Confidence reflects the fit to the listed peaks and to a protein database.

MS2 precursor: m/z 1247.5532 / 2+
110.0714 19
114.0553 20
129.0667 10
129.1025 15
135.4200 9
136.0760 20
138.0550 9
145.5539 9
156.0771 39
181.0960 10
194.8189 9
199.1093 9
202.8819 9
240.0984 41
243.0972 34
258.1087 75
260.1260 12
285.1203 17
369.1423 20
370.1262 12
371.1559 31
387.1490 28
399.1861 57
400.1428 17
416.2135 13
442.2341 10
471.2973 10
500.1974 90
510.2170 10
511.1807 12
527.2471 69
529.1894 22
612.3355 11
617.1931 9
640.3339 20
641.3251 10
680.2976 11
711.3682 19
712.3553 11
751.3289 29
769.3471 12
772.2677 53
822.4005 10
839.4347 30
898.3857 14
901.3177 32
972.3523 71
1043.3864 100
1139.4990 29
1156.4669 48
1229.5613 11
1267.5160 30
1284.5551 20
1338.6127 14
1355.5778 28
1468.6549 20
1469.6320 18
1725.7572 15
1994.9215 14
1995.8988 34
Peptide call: [Acetyl]-AEQEPTAEQLAQIAAENEEDEH
Probability: 99%
Lower-ranked matches: -
Chemical formula: C102H156N28O45 | Monoisotopic mass: 2493.0779 Da | Mass error: +5.6 ppm | Intensity explained: 78% | Cleavages seen: 18 of 21 | Species: Homo sapiens | Precursor neutral mass: 2493.092 Da | Stretches of unproven order: P5-A7, N17-E18
Peak labels: 110.0714: immonium H | 114.0553: b1 | 156.0771: y1 | 181.0960: internal-PT-H2O | 199.1093: internal-PT | 240.0984: internal-EQ-H2O | 243.0972: b2 | 258.1087: internal-EQ | 285.1203: y2 | 369.1423: internal-EQE-H2O | 371.1559: b3 | 387.1490: internal-EQE | 399.1861: internal-EPTA | 400.1428: y3 | 500.1974: b4 | 511.1807: y4-H2O | 527.2471: internal-PTAEQ | 529.1894: y4 | 640.3339: internal-PTAEQL | 680.2976: b6-H2O | 751.3289: b7-H2O | 769.3471: b7 | 772.2677: y6 | 898.3857: b8 | 901.3177: y7 | 972.3523: y8 | 1043.3864: y9 | 1139.4990: b10 | 1156.4669: y10 | 1267.5160: y11-NH3 | 1284.5551: y11 | 1338.6127: b12 | 1355.5778: y12 | 1468.6549: y13 | 1725.7572: y15 | 1994.9215: y18

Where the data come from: Derived from Homo sapiens. The sample: strain: BT245; material: cells; genotype: H3K27M knockout (mutant H3F3A allele disrupted); health: diffuse midline glioma, H3K27-altered; treatment: untreated; medium: tumour stem medium; extract: HLA class I immunoprecipitation (W6/32). The analysis was done without digesting the sample with a protease. Run on Orbitrap Exploris 480, fragmented with HCD.